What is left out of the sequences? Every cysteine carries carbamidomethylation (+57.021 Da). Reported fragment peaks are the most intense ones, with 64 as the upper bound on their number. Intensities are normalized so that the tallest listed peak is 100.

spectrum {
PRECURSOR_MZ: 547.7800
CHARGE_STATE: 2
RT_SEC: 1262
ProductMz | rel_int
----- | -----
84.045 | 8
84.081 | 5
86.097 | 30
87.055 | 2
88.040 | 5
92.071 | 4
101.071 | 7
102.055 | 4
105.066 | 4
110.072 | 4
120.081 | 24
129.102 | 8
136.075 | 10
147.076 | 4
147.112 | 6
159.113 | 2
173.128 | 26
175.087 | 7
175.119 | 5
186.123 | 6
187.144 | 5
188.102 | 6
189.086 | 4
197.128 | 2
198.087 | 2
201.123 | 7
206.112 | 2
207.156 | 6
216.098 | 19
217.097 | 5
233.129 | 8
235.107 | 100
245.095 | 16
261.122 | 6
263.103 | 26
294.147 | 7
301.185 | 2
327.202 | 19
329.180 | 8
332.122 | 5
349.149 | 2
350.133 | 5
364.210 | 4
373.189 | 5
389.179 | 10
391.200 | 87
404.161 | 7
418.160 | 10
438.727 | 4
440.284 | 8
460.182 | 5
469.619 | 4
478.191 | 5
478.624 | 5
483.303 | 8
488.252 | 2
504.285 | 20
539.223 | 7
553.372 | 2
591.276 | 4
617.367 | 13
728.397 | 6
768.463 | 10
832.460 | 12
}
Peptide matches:
1) DFSQILPM(+15.99)K (prob. 99%)
Molecular formula: C49H79N11O15S
Calculated monoisotopic mass: 1093.5478 Da
Precursor error: -2.1 ppm
Share of listed intensity explained: 72%
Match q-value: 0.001
Protein's organism: Homo sapiens
Order not shown by the fragments: D1-F2
Fragment ions:
- immonium Q-NH3, 84.05
- immonium K-NH3, 84.08
- immonium L/I, 86.10
- a1, 88.04
- immonium Q, 101.07
- immonium F, 120.08
- y1-H2O, 129.10
- y1, 147.11
- internal-SQ-CO, 188.10
- internal-SQ-H2O, 198.09
- internal-SQ, 216.10
- a2, 235.11
- b2-H2O, 245.10
- b2, 263.10
- y2, 294.15
- y3-CH4SO, 327.20
- internal-SQI, 329.18
- b3-H2O, 332.12
- b3, 350.13
- y3-H2O, 373.19
- y3, 391.20
- y4-CH4SO, 440.28
- b4-H2O, 460.18
- b4, 478.19
- y4, 504.29
- y5-CH4SO, 553.37
- b5, 591.28
- y5, 617.37
- y6-NH3, 728.40
- y7-CH4SO, 768.46
- y7, 832.46

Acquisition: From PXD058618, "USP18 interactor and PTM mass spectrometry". The sample is from Homo sapiens. HEK293T cells transfected with USP18 ± 6HF-ISG15; anti-FLAG IP, SDS-PAGE, USP18 band excised, in-gel trypsin digest, C18 desalting; Easy nLC 1200, EasySpray C18 45 min gradient, Q Exactive HF DDA top15 HCD. Sample conditions: strain: HEK293T; material: cells (immunoprecipitate gel band); extract: anti-FLAG immunoprecipitation. Proteolytic enzyme: trypsin. Instrument = Q Exactive HF; fragmentation = HCD.